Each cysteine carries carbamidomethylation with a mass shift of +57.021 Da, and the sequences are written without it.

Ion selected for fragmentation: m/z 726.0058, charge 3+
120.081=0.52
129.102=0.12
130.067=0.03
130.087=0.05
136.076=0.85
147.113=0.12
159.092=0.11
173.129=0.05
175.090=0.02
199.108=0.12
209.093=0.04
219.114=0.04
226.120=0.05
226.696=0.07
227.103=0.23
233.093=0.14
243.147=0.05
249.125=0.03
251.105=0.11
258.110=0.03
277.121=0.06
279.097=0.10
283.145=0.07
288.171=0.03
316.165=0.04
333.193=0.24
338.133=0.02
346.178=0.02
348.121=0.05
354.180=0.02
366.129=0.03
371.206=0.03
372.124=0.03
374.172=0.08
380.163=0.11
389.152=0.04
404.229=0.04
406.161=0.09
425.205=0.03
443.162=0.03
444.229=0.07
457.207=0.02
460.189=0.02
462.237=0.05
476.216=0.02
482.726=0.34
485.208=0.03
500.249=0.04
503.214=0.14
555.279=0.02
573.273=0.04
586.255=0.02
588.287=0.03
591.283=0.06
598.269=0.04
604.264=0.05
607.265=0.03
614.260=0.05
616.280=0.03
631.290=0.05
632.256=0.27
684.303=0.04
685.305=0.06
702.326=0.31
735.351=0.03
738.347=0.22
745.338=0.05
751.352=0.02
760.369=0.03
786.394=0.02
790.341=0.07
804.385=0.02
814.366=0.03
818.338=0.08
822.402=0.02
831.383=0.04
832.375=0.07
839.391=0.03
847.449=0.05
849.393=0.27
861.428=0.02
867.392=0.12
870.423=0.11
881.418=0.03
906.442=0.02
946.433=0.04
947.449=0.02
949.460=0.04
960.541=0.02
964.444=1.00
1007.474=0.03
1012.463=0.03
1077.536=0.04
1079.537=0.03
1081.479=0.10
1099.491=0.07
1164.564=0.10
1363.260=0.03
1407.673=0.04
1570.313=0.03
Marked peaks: {"y1 +K": 147.113, "y2 +W": 333.193, "y3 +E": 462.237, "y4 +E": 591.283, "y5 +F": 738.347, "y6 +E": 867.392, "y7 +P": 964.444, "y7^2": 482.726, "y8 +L": 1077.536, "y9 +S": 1164.564, "b2 +NK": 243.147, "b3 +Q": 371.206, "b4 +E": 500.249, "b5 +M": 631.290, "b6 +A": 702.326, "b7 +F": 849.393, "b7^2": 425.205, "b8 +Y": 1012.463, "b9 +S": 1099.491, "y1-H2O": 129.102, "y1-NH3": 130.087, "y2-NH3": 316.165, "y3-H2O": 444.229, "y4-H2O": 573.273, "y7-H2O": 946.433, "b2-NH3": 226.120, "b3-NH3": 354.180, "b5-NH3": 614.260, "b6-NH3": 685.305, "b7-H2O": 831.383, "b7-NH3": 832.375, "b9-H2O": 1081.479, "int. PE-CO": 199.108, "int. PE-H2O": 209.093, "int. AF": 219.114, "int. PE": 227.103, "int. YS-H2O": 233.093, "int. EF-CO": 249.125, "int. YS": 251.105, "int. QE": 258.110, "int. EF": 277.121, "int. PEF": 374.172, "int. QEM": 389.152, "int. EFE": 406.161, "int. QEMA": 460.189, "int. PEFE": 503.214, "int. PEFEE": 632.256, "int. PEFEEW": 818.338, "immonium F": 120.081, "immonium Y": 136.076, "immonium W": 159.092}
Top candidate: NKQEMAFYSLPEFEEWK [near certain]
Mods: none
Molecular formula: C101H142N22O30S
Precursor mass error: -1.2 ppm
Share of listed intensity explained: 79%
Cleavages seen: 15 of 16
Precursor neutral mass: 2174.996 Da

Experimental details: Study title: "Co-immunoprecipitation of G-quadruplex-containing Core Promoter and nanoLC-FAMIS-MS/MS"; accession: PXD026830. The analysed material came from Homo sapiens. Recorded for this sample: strain: HEK293T; material: nuclear extract; extract: pull-down with biotinylated G4-containing core promoter DNA; treatment: vehicle (DMSO). Digestion was done with trypsin. Run on Orbitrap Exploris 480, fragmented with HCD.